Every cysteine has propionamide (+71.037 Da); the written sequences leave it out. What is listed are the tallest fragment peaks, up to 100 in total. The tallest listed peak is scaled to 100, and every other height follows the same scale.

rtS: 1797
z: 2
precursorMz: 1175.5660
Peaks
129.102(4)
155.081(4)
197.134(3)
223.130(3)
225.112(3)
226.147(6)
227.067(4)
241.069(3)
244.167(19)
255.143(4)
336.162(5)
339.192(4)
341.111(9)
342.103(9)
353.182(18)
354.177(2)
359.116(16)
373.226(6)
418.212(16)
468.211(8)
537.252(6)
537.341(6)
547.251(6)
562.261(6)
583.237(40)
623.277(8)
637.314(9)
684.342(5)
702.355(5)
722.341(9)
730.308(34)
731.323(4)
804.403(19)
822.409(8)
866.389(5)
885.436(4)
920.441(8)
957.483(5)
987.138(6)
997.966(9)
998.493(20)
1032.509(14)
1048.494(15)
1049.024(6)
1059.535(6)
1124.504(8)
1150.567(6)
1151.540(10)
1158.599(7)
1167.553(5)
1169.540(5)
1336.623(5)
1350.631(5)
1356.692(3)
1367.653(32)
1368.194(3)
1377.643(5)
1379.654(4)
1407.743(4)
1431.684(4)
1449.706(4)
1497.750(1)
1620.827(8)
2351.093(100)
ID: (-17.03)-QIQDDFPGVPTHLDSAVECPK
Probability correct: 90%
Next best: nothing close
Elemental formula: C103H156N26O35S
Calculated mass: 2349.0947 Da
Precursor mass error: +9.7 ppm
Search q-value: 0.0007
Precursor neutral mass: 2349.117 Da
Residues whose order the peaks leave open: Q1-Q3, P7-V9, P10-T11, S15-V17, P20-K21
Matched peaks: 129.102 (y1-18); 155.081 (int PG); 244.167 (y2); 336.162 (b3-17); 353.182 (b3); 418.212 (y3); 468.211 (b4); 547.251 (y4); 583.237 (b5); 684.342 (y12^2+); 730.308 (b6); 804.403 (y7); 1032.509 (y9); 1151.540 (y10-18); 1169.540 (y10); 1350.631 (y12-17); 1367.653 (y12); 1431.684 (b13); 1449.706 (y13-17); 1620.827 (y15)

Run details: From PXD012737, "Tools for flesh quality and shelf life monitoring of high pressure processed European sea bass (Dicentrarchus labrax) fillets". Source species: Dicentrarchus labrax. Conditions of this sample: run type: pooled QC. Proteins were proteolysed with trypsin. Instrument for these spectra: TripleTOF 5600.